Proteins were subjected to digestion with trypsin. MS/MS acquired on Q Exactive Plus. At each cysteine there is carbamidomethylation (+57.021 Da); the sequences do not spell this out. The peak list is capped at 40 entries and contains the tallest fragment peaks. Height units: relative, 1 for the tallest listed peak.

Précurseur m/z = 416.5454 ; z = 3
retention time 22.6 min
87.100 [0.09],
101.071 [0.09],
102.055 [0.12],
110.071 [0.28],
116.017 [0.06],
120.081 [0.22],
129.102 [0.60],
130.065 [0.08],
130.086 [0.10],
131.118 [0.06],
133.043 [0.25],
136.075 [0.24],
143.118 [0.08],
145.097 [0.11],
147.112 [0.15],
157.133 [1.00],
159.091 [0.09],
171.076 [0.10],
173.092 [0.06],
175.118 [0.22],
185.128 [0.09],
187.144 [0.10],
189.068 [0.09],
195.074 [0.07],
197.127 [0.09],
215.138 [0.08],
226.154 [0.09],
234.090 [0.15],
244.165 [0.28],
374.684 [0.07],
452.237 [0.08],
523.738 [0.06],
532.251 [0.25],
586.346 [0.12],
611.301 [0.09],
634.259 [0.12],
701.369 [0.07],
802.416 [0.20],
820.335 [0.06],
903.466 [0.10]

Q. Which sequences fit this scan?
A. AICTTDRWPK
Estimated confidence: very strong, 99%

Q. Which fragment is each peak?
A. 147.11 = y1; 244.17 = y2; 586.35 = y4; 701.37 = y5; 802.42 = y6; 903.47 = y7; 452.24 = y7++; 532.25 = y8++; 185.13 = b2; 129.10 = y1-H2O; 130.09 = y1-NH3; 226.15 = y2-H2O; 523.74 = y8-NH3++; 157.13 = a2; 133.04 = C(cam) immonium; 159.09 = W immonium

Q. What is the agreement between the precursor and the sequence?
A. The computed m/z is 416.5449; the error is therefore +1.2 ppm.

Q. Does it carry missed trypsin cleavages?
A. The number of missed sites is 1: after R7.